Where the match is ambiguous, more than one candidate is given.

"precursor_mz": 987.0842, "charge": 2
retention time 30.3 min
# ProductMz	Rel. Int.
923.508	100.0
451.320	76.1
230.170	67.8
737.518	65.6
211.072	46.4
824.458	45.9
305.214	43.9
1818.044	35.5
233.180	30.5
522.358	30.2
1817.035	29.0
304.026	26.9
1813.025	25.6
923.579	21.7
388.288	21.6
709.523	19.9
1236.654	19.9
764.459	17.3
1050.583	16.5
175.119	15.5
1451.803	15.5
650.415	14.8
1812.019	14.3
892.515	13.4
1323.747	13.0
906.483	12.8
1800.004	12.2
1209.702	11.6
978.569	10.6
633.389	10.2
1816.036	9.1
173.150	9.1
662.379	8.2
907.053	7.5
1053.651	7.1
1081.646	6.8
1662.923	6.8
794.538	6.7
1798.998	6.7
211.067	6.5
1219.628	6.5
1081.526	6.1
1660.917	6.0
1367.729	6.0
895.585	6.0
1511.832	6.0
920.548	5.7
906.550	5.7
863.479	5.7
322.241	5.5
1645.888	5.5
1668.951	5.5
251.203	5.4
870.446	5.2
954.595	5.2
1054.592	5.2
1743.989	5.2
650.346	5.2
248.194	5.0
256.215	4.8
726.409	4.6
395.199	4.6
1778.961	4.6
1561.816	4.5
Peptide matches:
* [TMTpro]-K[TMTpro]GEGTQNQAK[TMTpro] [99%]
PTMs: a TMTpro tag on the N-terminus, a TMTpro tag on K1 and a TMTpro tag on K10
Formula: C66[13C]21H148N18[15N]6O26
Error: +0.8 ppm
Protein's organism: Rattus norvegicus
Order taken from the database: G4-T5
Identified fragments:
- 305.214: tag ion
- 451.320: y1
- 522.358: y2
- 633.389: y3-NH3
- 650.415: y3
- 662.379: b7 2+
- 709.523: a1
- 726.409: b8 2+
- 737.518: b1
- 764.459: y4
- 794.538: b2
- 892.515: y5
- 895.585: a3
- 906.550: b3-NH3
- 923.579: b3
- 978.569: precursor-NH3 2+
- 1050.583: y7
- 1053.651: a5
- 1081.646: b5
- 1209.702: b6
- 1219.628: y9-NH3
- 1236.654: y9
- 1323.747: b7
- 1451.803: b8

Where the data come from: The sample was obtained from Rattus norvegicus. Tissue lysed in RIPA buffer with inhibitors; SP3 digestion with trypsin; TMTpro 16-plex labelling; two fractions; nano-LC (UltiMate 3000, NanoMate ESI) on Q Exactive HF, top-15 data-dependent acquisition. Recorded for this sample: strain: Wistar (RjHan:WI), male; material: liver; fraction: 1. Protein digestion was performed with trypsin. Measured on Q Exactive HF (HCD).